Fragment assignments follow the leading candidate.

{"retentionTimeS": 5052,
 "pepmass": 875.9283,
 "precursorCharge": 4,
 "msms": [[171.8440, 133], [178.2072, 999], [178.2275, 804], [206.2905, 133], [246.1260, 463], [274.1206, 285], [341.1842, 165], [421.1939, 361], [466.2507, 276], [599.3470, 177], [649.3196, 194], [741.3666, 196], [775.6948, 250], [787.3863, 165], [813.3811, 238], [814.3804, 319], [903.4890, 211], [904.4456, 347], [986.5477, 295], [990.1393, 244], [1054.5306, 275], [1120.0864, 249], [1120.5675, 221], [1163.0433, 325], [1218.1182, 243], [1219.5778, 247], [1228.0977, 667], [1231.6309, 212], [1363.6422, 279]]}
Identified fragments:
y4 466.2507
y7 904.4456
y10 1231.6309
y19^2+ 1163.0433
y19^3+ 775.6948
y20^2+ 1219.5778
y20^3+ 813.3811
b2 274.1206
b3 421.1939
a2 246.1260
What it could be: {"C(+57.02)LFIK(+114.04)SSLLGSGDWHQYYDIVYM(+15.99)KPHGR": "90%"}
Calculated monoisotopic mass: 3499.6806 Da
Precursor error: +1.0 ppm
Share of listed intensity explained: 33%
Bond coverage: 7 of 27
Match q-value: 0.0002
Order not fixed by the main ion series: C1-L2, I4-L8, G10-Y18, D19-V21, Y22-K24, P25-R28

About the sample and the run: Taxonomy: Homo sapiens. Recorded for this sample: strain: HEK293T; material: cells; genotype: mysterin wild type overexpression; extract: K-ε-GG ubiquitin remnant peptide enrichment. The enzyme used for digestion was trypsin. Fragmentation by HCD; spectra measured on Orbitrap Fusion Lumos.